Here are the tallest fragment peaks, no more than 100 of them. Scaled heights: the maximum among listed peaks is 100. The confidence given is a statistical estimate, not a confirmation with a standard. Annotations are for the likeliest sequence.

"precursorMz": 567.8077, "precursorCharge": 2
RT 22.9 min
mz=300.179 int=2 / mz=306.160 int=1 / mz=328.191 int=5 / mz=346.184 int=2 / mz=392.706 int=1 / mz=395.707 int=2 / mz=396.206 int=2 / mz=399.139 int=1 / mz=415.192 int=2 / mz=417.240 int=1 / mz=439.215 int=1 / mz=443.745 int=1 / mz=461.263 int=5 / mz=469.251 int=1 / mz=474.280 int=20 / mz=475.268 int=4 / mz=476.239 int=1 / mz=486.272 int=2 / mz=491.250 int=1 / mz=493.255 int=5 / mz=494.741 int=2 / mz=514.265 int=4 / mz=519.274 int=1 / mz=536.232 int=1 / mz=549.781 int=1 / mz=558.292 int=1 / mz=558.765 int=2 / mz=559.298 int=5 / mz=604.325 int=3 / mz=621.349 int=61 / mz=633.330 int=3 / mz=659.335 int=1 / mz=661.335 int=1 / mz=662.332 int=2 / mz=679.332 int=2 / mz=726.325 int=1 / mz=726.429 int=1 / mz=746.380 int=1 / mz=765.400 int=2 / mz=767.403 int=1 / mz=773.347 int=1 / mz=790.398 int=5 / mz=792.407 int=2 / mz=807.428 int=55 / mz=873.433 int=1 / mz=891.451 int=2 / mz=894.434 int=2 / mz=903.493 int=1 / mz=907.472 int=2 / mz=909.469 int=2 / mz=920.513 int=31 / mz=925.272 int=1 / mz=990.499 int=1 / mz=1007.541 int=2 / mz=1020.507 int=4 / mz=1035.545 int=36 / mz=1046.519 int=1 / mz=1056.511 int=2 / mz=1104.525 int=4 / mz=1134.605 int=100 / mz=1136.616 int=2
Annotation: 328.191 -> b3; 395.707 -> y6-NH3 2+; 474.280 -> y4; 486.272 -> a4; 514.265 -> b4; 559.298 -> prec-NH3 2+; 604.325 -> y5-NH3; 621.349 -> y5; 661.335 -> b5; 790.398 -> y6-NH3; 807.428 -> y6; 903.493 -> y7-NH3; 920.513 -> y7; 1035.545 -> y8; 1134.605 -> prec
Likeliest peptide: VDLWFGNRK
Reliability: 0.99
Other possibilities: none
Mods: none | Elemental formula: C53H79N15O13 | Error: +2.4 ppm | Backbone bonds with an ion: 5 of 8 | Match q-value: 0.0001 | Protein match: Large ribosomal subunit protein uL6 alpha-beta domain-containing protein (L914_13817, W2KPB4) | Location: 56-64 | Protein's organism: Phytophthora nicotianae | Measured neutral mass: 1133.601 Da | Order not shown by the fragments: G6-K9

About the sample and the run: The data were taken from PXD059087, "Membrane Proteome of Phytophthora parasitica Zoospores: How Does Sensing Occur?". organism=Phytophthora nicotianae. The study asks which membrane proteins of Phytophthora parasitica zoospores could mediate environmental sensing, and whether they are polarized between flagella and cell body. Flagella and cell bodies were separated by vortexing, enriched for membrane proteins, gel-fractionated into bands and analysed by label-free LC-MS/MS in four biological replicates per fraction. Proteins were proteolysed with trypsin. Data acquired on timsTOF Pro.